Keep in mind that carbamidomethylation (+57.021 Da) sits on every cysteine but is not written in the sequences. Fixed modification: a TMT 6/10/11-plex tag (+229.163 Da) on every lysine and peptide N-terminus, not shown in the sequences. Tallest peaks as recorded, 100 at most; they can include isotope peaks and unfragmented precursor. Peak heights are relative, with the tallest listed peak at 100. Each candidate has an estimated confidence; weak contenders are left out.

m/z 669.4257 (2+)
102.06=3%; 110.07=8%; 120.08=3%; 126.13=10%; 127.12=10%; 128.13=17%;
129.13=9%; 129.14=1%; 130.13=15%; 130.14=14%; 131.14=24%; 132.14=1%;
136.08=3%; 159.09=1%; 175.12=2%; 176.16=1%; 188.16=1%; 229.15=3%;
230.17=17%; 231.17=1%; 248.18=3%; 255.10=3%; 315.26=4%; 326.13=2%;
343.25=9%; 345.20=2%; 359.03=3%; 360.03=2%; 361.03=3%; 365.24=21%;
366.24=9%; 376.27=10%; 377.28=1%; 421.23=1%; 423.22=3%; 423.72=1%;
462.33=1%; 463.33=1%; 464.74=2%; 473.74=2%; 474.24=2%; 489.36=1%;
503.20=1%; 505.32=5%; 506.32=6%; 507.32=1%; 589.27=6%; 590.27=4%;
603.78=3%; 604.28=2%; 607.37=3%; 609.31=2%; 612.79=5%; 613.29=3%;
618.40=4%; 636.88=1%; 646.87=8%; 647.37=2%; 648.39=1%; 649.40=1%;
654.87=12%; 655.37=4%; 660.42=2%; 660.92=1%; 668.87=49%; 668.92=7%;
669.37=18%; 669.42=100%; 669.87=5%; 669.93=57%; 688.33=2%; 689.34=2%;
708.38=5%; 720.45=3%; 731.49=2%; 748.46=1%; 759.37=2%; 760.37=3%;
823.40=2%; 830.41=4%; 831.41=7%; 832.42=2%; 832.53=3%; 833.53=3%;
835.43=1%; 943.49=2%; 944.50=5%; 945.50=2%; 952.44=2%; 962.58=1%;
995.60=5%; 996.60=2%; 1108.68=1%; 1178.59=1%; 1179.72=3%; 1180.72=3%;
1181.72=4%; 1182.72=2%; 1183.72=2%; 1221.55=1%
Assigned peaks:
669.42,prec 2+
669.93,prec 2+ isotope
131.14,tag reporter
128.13,tag reporter
230.17,intact tag
130.13,tag reporter
130.14,tag reporter
127.12,tag reporter
126.13,tag reporter
376.27,y1
343.25,b1
129.13,tag reporter
506.32,b2
505.32,y2
995.60,y6
618.40,y3
315.26,a1
136.08,imm Y
832.53,y5
102.06,imm E
607.37,b3
720.45,b4
833.53,y5 isotope
731.49,y4
996.60,y6 isotope
660.42,prec-H2O 2+
129.14,tag reporter
507.32,b2 isotope
132.14,tag reporter isotope
231.17,intact tag isotope
962.58,b6
660.92,prec-H2O 2+ isotope
377.28,y1 isotope
Peptide matches:
  LYTIIEK - near certain, 99%
Mass error: -0.3 ppm
Share of listed intensity explained: 56%
Bonds covered: 6 of 6
From protein: ATP-dependent protease ATPase subunit HslU (hslU, A0A6P1ZLK7)
Residues: 431-437
Measured neutral mass: 1336.837 Da
Stretches of unproven order: none

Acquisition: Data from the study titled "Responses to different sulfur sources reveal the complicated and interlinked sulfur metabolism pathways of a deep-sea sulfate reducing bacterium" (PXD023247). organism=Oceanidesulfovibrio marinus. The sample: run type: fraction series; strain: CS1; material: cells. Peptides were generated by digestion with trypsin. Peptides were fragmented with HCD and the spectra were recorded on Q Exactive Plus.